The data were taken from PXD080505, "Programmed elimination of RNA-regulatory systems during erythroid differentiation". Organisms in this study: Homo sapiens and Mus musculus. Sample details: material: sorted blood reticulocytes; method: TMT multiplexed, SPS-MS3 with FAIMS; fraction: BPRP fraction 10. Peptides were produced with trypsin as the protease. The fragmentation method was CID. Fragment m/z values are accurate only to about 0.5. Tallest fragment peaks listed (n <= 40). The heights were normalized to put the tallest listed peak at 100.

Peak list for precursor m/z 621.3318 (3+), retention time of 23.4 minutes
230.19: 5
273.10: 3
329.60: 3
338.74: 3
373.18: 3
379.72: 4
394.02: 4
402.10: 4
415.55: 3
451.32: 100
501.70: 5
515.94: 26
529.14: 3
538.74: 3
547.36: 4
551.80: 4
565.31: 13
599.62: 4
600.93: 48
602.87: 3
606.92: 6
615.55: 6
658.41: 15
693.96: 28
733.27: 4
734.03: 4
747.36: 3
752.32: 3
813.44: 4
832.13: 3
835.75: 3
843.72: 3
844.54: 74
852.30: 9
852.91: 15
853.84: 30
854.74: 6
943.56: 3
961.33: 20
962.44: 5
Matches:
1. (tmt)-AK(tmt)QDEVN(deam)AAWDR 95%
Theoretical neutral mass: 1860.9736 Da | Cleavages seen: 8 of 11 | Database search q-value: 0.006 | Source protein: Spectrin alpha chain, erythrocytic 1 (Spta1, P08032) | Residues: 235-246
Peak assignments: y4 547.36, y6 +N(deam)A 733.27, y8 +EV 961.33, y9(2+) +D 538.74, y10(2+) +Q 602.87, b4(2+) 451.32, b5(2+) +E 515.94, b6(2+) +V 565.31, b9(2+) +N(deam)AA 693.96, b11(2+) +WD 844.54, y4-H2O 529.14, b2 or b8(2+) 658.41, y8 M+1 962.44